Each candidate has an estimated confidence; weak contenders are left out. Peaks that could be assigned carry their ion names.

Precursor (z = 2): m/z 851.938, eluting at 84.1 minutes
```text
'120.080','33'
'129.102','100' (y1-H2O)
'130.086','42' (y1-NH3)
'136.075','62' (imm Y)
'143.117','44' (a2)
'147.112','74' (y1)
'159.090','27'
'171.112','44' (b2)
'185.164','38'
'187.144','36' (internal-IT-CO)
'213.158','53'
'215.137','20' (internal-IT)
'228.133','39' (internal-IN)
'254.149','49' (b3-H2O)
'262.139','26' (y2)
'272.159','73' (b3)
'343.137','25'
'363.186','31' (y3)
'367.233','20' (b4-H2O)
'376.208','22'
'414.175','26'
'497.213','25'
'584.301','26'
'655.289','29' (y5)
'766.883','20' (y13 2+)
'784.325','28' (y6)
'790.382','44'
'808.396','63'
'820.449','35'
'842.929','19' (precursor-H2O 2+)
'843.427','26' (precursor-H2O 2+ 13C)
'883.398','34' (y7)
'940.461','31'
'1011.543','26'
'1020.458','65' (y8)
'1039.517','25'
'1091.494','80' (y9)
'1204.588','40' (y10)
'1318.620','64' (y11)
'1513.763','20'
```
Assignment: GITINIAHVEYETDK
P(correct): 99%
Competing matches: none
Modifications: none | Chemical formula: C75H119N19O26 | Matched intensity: 67% | Precursor neutral mass: 1701.861 Da | Order taken from the database: G1-I2, Y11-E12

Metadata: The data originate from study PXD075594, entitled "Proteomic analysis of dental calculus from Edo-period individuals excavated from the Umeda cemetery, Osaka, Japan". The sample: organism: Homo sapiens; material: dental calculus (archaeological). Digestion protease: trypsin. Instrument: Q Exactive Plus, HCD.